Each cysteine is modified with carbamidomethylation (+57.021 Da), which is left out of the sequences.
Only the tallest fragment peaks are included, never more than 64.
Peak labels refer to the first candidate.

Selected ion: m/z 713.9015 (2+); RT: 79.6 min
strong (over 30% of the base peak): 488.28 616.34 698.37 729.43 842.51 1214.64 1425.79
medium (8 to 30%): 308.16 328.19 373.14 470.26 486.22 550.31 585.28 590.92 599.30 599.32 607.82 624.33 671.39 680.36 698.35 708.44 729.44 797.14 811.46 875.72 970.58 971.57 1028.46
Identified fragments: 328.19 b3+ | 373.14 int(DEQ) | 486.22 int(DEQL) | 488.28 y4+ | 550.31 y9++ | 585.28 b5+ | 599.32 y5-NH3+ | 607.82 y10++ | 616.34 y5+ | 680.36 b6-H2O+ | 698.37 b6+ | 729.43 y6+ | 811.46 b7+ | 842.51 y7+ | 970.58 y8+ | 1214.64 y10+
Suggested sequence: LVDEQLLQELAR [high]
Mods: none
Backbone bonds with an ion: 7 of 11
Neutral mass: 1425.788 Da
Residues whose order the peaks leave open: L1-V2, E9-R12

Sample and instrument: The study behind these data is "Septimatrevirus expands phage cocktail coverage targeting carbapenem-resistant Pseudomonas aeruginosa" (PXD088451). Proteolysis was carried out with trypsin. Tandem mass spectra were obtained on timsTOF HT.